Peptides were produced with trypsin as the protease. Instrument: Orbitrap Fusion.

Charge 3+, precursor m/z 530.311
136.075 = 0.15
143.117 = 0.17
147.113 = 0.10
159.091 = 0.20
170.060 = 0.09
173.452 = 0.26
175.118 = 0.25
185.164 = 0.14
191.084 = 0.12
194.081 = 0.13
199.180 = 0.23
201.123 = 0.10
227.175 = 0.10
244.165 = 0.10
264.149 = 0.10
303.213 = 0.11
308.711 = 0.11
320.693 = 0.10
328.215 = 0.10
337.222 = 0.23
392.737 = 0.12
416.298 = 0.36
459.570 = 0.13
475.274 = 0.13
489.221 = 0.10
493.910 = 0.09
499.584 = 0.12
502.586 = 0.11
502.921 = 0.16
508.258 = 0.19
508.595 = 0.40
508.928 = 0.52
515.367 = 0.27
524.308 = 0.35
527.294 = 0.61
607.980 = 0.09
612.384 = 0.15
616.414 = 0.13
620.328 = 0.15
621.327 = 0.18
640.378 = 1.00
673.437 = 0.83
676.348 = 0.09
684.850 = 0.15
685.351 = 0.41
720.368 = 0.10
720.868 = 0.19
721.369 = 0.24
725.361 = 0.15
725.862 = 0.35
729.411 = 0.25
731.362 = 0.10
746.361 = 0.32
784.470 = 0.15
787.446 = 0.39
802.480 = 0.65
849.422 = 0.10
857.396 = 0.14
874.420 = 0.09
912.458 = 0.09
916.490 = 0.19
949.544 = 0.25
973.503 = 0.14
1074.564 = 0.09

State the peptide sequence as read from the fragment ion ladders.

The neutral mass of the precursor (m/z 530.311, 3+) is 1587.911 Da.

y-ion series, C-terminus onward, starting at 19.018 (water plus a proton):
y1 175.118: +156.100 = R
y2 303.213: +128.095 = K
y3 416.298: +113.085 = L/I
y4 515.367: +99.069 = V
y5 616.414: +101.047 = T
y6 673.437: +57.023 = G
y7 802.480: +129.043 = E
y8 949.544: +147.064 = F
Gap between the last y ion and the whole peptide (MH+): 639.37 = an unread stretch

From the N-terminus, the b series, with one proton (1.007) as its origin:
b ion 527.294: +526.287 = an unread stretch
b ion 640.378: +113.084 = L/I
b ion 787.446: +147.068 = F
b ion 916.490: +129.044 = E
b ion 973.503: +57.013 = G
b ion 1074.564: +101.061 = T

Result: [526.287 Da]LFEGTVLKR, incomplete where a mass is shown. L stands for leucine or isoleucine, which have the same mass.

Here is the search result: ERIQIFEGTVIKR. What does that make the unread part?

ERIQ accounts for the 526.287 gap (calc. 526.286).
The peptide's calculated mass is 1587.910 Da.

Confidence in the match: confident, 99%
Marked peaks:
ion	m/z
y1 +R	175.118
y2 +K	303.213
y3 +I	416.298
y4 +V	515.367
y5 +T	616.414
y5++	308.711
y6 +G	673.437
y6++	337.222
y7 +E	802.480
y8 +F	949.544
y8++	475.274
b4	527.294
b4++	264.149
b5 +I	640.378
b5++	320.693
b6 +F	787.446
b7 +E	916.490
b8 +G	973.503
b9 +T	1074.564
y6-H2O++	328.215
y7-H2O	784.470
y7-H2O++	392.737
a5	612.384
precursor-H2O+++	524.308
int TV	201.123